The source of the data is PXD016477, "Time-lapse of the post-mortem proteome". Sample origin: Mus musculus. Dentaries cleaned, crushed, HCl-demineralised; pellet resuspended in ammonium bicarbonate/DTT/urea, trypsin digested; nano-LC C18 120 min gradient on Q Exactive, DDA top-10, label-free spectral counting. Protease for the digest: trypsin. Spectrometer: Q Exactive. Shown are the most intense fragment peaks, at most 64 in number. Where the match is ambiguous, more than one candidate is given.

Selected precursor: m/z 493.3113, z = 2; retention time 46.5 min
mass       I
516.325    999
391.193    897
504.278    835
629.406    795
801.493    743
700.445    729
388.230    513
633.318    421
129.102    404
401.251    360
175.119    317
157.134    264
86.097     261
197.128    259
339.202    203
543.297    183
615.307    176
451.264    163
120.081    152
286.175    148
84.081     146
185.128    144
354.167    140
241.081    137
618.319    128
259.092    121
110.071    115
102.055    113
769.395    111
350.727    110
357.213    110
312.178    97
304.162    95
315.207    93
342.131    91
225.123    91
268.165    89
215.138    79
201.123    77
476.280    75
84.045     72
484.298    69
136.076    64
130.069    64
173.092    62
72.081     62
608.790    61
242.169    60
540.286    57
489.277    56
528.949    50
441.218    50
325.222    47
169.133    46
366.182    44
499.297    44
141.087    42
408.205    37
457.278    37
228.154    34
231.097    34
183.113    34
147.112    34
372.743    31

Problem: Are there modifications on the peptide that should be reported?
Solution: No, nothing to report.

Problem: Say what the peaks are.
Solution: 175.119: y1, 388.230: y4, 516.325: y5, 629.406: y6, 315.207: y6++, 700.445: y7, 350.727: y7++, 801.493: y8, 401.251: y8++, 185.128: b2, 286.175: b3, 357.213: b4, 499.297: y5-NH3, 268.165: b3-H2O, 339.202: b4-H2O, 157.134: a2, 173.092: internal TA, 197.128: internal IT-H2O, 215.138: internal IT, 72.081: imm V, 84.081: imm K-NH3, 86.097: imm L/I

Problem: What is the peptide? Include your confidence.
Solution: AITAIKGVGR
Est. probability: 99%